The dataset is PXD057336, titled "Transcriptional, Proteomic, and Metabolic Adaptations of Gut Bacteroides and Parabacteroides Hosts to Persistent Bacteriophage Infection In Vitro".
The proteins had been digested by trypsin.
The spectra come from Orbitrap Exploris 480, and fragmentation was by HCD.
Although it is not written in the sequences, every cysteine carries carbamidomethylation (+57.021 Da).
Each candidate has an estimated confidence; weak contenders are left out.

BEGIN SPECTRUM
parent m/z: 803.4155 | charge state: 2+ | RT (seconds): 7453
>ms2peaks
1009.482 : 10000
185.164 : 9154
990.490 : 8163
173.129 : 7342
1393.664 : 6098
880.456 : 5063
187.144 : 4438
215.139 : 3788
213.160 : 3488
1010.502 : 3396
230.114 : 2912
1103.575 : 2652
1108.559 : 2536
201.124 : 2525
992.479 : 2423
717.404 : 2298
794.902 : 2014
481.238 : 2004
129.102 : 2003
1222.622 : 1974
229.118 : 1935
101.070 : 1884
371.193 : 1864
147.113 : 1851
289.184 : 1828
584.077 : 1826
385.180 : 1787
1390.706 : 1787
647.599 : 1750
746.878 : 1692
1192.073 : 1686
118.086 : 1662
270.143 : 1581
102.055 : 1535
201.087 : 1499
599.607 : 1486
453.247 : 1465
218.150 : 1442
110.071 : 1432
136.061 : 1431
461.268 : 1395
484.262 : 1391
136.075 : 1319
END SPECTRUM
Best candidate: IVGNNVEYQQTAAAK (0.99)
Monoisotopic mass: 1604.8158 Da
Precursor mass error: +0.4 ppm
Bonds covered: 10 of 14
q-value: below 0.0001
Measured neutral mass: 1604.816 Da
Residues the ladder does not order: G3-N4, Y8-Q10, T11-A12
Fragment annotation:
ion	m/z
y1	147.113
y2	218.150
y3	289.184
y5	461.268
y8	880.456
y9	1009.482
y10	1108.559
y11	1222.622
y13	1393.664
y14(2+)	746.878
b2	213.160
y1-H2O	129.102
y2-NH3	201.124
y9-NH3	992.479
b5-NH3	481.238
a2	185.164
precursor-NH3(2+)	794.902
int VE	229.118
int QT	230.114
int VGNN	385.180
immonium Q	101.070
immonium E	102.055
immonium Y	136.075